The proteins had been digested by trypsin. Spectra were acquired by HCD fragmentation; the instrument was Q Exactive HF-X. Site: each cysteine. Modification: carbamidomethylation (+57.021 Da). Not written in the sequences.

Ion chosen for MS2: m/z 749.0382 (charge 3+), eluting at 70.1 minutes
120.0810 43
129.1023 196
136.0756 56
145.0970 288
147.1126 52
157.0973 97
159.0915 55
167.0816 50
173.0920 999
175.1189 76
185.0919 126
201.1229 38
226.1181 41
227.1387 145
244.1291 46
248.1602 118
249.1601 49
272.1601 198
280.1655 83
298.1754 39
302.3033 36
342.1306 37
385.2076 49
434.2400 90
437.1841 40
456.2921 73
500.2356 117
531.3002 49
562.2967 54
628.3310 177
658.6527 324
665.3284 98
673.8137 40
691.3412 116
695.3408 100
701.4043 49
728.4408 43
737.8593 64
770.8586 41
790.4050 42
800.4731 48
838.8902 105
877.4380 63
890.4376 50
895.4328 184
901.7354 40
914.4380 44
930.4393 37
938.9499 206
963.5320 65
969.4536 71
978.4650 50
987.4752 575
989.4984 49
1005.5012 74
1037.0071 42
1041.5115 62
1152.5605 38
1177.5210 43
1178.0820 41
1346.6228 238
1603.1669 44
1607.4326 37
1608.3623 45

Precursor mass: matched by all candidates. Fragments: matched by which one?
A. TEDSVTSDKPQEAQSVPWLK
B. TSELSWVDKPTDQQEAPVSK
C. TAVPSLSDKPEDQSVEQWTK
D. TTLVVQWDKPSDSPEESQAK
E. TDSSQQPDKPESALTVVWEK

Which one? C, TAVPSLSDKPEDQSVEQWTK.

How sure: confident, 99%
Assignments: b2 173.0920; y17 2+ 987.4752; y17 3+ 658.6527; a2 145.0970; y11 1346.6228; y16 2+ 938.9499; b3 272.1601; y1-H2O 129.1023; y15 2+ 895.4328; PSLSDK internal 628.3310; PS internal 185.0919; y2 248.1602; PSLSD internal 500.2356; y5 691.3412; y14 2+ 838.8902; PS-CO internal 157.0973; y3 434.2400; PSL-H2O internal 280.1655; y8 1005.5012; y12 2+ 737.8593; y7 877.4380; imm W 159.0915; y4 562.2967; y1 147.1126; PS-H2O internal 167.0816; y17-H2O 2+ 978.4650; PSLS internal 385.2076; DK internal 244.1291; y18 2+ 1037.0071; y6 790.4050; y11 2+ 673.8137; PSL internal 298.1754; SL internal 201.1229; y16-NH3 2+ 930.4393; PED internal 342.1306